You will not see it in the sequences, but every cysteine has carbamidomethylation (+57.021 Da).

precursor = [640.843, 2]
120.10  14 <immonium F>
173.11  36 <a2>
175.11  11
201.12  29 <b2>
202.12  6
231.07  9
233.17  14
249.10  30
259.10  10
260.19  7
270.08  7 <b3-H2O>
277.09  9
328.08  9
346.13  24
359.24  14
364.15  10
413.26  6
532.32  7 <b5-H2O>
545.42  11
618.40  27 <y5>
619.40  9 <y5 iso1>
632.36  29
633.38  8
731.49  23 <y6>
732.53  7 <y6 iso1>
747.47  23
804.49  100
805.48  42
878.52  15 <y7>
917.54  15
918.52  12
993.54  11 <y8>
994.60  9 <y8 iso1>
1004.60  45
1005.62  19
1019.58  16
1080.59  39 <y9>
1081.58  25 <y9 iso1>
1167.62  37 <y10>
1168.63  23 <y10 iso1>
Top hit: ISSDFITQEIK (99%)
Monoisotopic mass: 1279.6660 Da
Bond coverage: 6 of 10
Protein match: Oxidoreductase domain protein (Nmar_0247, A9A315)
Location: 234-244
Taxon: Nitrosopumilus maritimus
Neutral mass: 1279.671 Da
Residues the ladder does not order: T7-K11

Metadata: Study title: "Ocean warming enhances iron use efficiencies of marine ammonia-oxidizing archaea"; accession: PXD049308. The sample was sourced from Nitrosopumilus maritimus SCM1. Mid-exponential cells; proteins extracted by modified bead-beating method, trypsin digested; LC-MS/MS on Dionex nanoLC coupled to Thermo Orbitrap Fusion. The sample: strain: SCM1; material: whole cells; medium: trace metal clean medium with 1 mM ammonia. Digestion enzyme: trypsin. Mass spectrometer: Orbitrap Fusion. Low-resolution MS/MS; allow 0.5 m/z on fragment masses.